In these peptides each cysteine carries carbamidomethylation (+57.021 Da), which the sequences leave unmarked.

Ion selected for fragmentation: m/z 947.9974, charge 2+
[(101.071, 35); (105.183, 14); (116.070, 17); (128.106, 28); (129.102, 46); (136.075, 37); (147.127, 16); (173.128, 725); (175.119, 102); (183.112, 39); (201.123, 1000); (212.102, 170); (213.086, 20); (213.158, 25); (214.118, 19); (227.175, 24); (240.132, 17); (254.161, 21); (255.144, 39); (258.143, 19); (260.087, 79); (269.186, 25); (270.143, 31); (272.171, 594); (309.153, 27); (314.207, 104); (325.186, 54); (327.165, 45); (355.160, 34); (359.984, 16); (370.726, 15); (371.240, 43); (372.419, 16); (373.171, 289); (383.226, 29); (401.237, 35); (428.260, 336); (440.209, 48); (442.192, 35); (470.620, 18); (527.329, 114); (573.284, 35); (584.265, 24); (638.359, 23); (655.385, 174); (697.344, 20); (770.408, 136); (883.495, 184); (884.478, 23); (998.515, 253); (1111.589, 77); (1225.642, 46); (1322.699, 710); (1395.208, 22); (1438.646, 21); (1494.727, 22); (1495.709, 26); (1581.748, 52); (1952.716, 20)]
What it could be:
* TVISGDPNLDLDQVGVPR: almost certain, 99%
Modifications: none
Molecular formula: C81H135N23O29
Theoretical neutral mass: 1893.9796 Da
Precursor mass error: +0.3 ppm
Share of listed intensity explained: 90%
Backbone bonds with an ion: 15 of 17
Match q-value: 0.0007
Precursor neutral mass: 1893.980 Da
Fragment annotation: 175.119 = y1, 272.171 = y2, 371.240 = y3, 428.260 = y4, 527.329 = y5, 655.385 = y6, 770.408 = y7, 883.495 = y8, 998.515 = y9, 1111.589 = y10, 1225.642 = y11, 1322.699 = y12, 1494.727 = y14, 1581.748 = y15, 201.123 = b2, 314.207 = b3, 401.237 = b4, 573.284 = b6, 254.161 = y2-H2O, 255.144 = y2-NH3, 638.359 = y6-NH3, 183.112 = b2-H2O, 383.226 = b4-H2O, 173.128 = a2, 212.102 = int. PN, 213.086 = int. DP, 213.158 = int. VI, 240.132 = int. ISG-H2O, 258.143 = int. ISG, 260.087 = int. SGD, 325.186 = int. PNL, 373.171 = int. ISGD, 440.209 = int. DPNL, 101.071 = imm Q

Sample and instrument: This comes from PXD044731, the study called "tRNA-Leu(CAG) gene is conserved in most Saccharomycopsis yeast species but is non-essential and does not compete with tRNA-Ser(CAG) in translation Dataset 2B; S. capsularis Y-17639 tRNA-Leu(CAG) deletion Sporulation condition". The sample originates from Saccharomycopsis capsularis. Experimental condition: strain: NRRL Y-17639; genotype: tRNA-Leu(CAG) deletion; material: cells; treatment: sporulation condition; medium: YM agar; time: 24 days at 25 °C. Digest: trypsin. The instrument used was Q Exactive. Fragment m/z values are singly charged equivalents where a charge could be assigned, and as recorded otherwise.